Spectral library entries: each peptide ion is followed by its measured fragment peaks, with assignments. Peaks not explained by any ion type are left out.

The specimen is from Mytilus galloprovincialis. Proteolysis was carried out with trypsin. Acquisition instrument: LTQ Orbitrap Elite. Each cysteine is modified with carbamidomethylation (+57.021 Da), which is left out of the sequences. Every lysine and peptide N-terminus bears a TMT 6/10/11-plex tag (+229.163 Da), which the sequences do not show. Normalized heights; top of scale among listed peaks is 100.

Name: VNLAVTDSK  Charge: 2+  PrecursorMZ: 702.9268
230.170	100	cleaved tag
299.171	4	internal NLA
301.244	20	a1
329.239	19	b1
376.275	14	y1
415.286	4	a2
443.281	31	b2
463.307	24	y2
528.371	11	a3
556.365	16	b3
578.334	8	y3
627.403	25	b4
679.383	13	y4
726.469	9	b5
778.451	8	y5
849.488	11	y6
962.570	6	y7
1076.618	5	y8
Reliability: secure, 99%

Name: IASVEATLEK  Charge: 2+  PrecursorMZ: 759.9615
230.170	100	cleaved tag
315.259	21	a1
343.254	20	b1
376.275	22	y1
386.296	3	a2
414.292	13	b2
501.323	15	b3
505.318	15	y2
572.394	3	a4
600.391	10	b4
618.401	8	y3
719.446	6	y4
729.434	17	b5
790.485	9	y5
800.469	7	b6
901.514	10	b7
919.525	8	y6
1018.585	5	y7
1105.613	5	y8
1518.906	8	p
Reliability: secure, 99%